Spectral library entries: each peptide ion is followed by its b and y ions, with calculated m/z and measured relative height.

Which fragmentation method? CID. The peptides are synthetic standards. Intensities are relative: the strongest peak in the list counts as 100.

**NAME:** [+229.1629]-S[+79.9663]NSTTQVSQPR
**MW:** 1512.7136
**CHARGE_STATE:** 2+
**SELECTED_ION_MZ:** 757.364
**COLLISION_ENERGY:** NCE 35
Peak | Ion m/z | Abund | annotation
---: | ---: | ---: | ---:
1 | 272.1717 | 9 | y2
2 | 397.1686 | 6 | b1
3 | 400.2303 | 5 | y3
4 | 408.2221 | 1 | y7++
5 | 458.7460 | 3 | y8++
6 | 487.2623 | 11 | y4
7 | 502.2620 | 2 | y9++
8 | 511.2115 | 3 | b2
9 | 559.2834 | 2 | y10++
10 | 586.3307 | 11 | y5
11 | 598.2435 | 3 | b3
12 | 699.2912 | 100 | b4
13 | 714.3893 | 19 | y6
14 | 815.4370 | 9 | y7
15 | 916.4847 | 6 | y8
16 | 928.3975 | 2 | b6
17 | 1003.5167 | 8 | y9
18 | 1027.4658 | 7 | b7
19 | 1114.4979 | 1 | b8
20 | 1117.5596 | 14 | y10
21 | 1242.5565 | 7 | b9
22 | 1339.6093 | 3 | b10

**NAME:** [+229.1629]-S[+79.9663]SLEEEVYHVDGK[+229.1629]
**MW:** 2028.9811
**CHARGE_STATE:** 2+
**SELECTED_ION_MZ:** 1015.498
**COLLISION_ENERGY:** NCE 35
Peak | Ion m/z | Abund | annotation
---: | ---: | ---: | ---:
1 | 376.2757 | 7 | y1
2 | 397.1686 | 4 | b1
3 | 433.2972 | 100 | y2
4 | 474.2610 | 3 | y6++
5 | 484.2006 | 2 | b2
6 | 548.3242 | 20 | y3
7 | 597.2847 | 3 | b3
8 | 647.3926 | 18 | y4
9 | 726.3273 | 12 | b4
10 | 741.8394 | 1 | b10++
11 | 784.4515 | 39 | y5
12 | 799.3528 | 2 | b11++
13 | 817.4172 | 3 | y12++
14 | 827.8636 | 35 | b12++
15 | 855.3699 | 10 | b5
16 | 947.5148 | 38 | y6
17 | 984.4124 | 20 | b6
18 | 1046.5833 | 21 | y7
19 | 1083.4808 | 21 | b7
20 | 1175.6259 | 19 | y8
21 | 1246.5442 | 16 | b8
22 | 1304.6685 | 21 | y9
23 | 1383.6031 | 8 | b9
24 | 1433.7109 | 8 | y10
25 | 1482.6715 | 10 | b10
26 | 1546.7950 | 4 | y11
27 | 1597.6985 | 39 | b11
28 | 1633.8270 | 12 | y12
29 | 1654.7200 | 2 | b12

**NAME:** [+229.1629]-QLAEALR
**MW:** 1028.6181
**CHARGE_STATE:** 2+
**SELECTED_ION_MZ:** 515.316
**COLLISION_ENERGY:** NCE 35
Peak | Ion m/z | Abund | annotation
---: | ---: | ---: | ---:
1 | 175.1190 | 24 | y1
2 | 288.2030 | 3 | y2
3 | 358.2288 | 30 | b1
4 | 359.2401 | 74 | y3
5 | 471.3128 | 31 | b2
6 | 488.2827 | 28 | y4
7 | 542.3500 | 23 | b3
8 | 559.3198 | 17 | y5
9 | 671.3926 | 100 | b4
10 | 672.4039 | 68 | y6
11 | 742.4297 | 76 | b5
12 | 855.5137 | 42 | b6

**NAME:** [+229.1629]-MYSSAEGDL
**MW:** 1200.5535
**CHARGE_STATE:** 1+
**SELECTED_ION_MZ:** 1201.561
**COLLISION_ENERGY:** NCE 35
Peak | Ion m/z | Abund | annotation
---: | ---: | ---: | ---:
1 | 361.2107 | 4 | b1
2 | 524.2740 | 10 | b2
3 | 611.3060 | 10 | b3
4 | 698.3381 | 15 | b4
5 | 769.3752 | 18 | b5
6 | 841.3574 | 2 | y8
7 | 898.4178 | 47 | b6
8 | 955.4393 | 12 | b7
9 | 1070.4662 | 100 | b8